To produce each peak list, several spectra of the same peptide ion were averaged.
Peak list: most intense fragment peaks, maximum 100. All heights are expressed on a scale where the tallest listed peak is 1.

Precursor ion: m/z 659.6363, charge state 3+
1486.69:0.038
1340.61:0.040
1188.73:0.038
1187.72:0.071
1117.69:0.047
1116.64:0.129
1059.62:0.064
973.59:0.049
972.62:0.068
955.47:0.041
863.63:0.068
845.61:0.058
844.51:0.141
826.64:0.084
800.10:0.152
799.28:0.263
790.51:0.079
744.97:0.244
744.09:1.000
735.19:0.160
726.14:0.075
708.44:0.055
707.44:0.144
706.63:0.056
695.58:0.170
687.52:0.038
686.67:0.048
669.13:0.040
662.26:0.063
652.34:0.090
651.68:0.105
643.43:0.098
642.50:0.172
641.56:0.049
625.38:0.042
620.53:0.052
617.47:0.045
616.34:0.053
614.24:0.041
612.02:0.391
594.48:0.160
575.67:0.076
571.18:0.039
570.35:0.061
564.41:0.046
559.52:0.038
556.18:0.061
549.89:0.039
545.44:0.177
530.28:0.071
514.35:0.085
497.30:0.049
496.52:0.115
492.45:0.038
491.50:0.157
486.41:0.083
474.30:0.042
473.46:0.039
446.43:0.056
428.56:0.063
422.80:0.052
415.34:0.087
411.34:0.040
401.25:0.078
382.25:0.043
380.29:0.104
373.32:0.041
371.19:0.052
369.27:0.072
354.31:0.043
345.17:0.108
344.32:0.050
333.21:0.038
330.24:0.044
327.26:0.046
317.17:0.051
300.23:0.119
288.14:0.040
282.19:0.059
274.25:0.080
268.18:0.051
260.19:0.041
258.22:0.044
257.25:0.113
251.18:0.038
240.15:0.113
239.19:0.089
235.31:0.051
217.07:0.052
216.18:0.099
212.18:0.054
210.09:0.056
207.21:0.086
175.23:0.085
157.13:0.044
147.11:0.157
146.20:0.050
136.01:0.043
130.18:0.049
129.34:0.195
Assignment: FSQQPSDAGSQHSESSGIK
Confidence in the match: confident, 99%
Formula: C81H125N25O33 | Share of listed intensity explained: 40% | Backbone bonds with an ion: 14 of 18 | Order not fixed by the main ion series: F1-S2, E14-S16
Assigned peaks:
mz,ion
147.11,y1
260.19,y2
317.17,y3
620.53,y6
707.44,y7
844.51,y8
972.62,y9
1059.62,y10
1116.64,y11
1187.72,y12
594.48,y12^2
651.68,y13^2
695.58,y14^2
496.52,y15^3
235.31,b2
790.51,b7
300.23,y3-NH3
345.17,b3-H2O
570.35,b5-H2O
207.21,a2
491.50,y5 or b4
735.19,b14-H2O^2 or y15-H2O^2
744.09,y15^2 or b14^2
708.44,y7 M+1
845.61,y8 M+1
973.59,y9 M+1
1117.69,y11 M+1
1188.73,y12 M+1

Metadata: The sample was taken from Zea mays. The spectra were recorded with HCD fragmentation. Fragment m/z values are accurate only to about 0.5.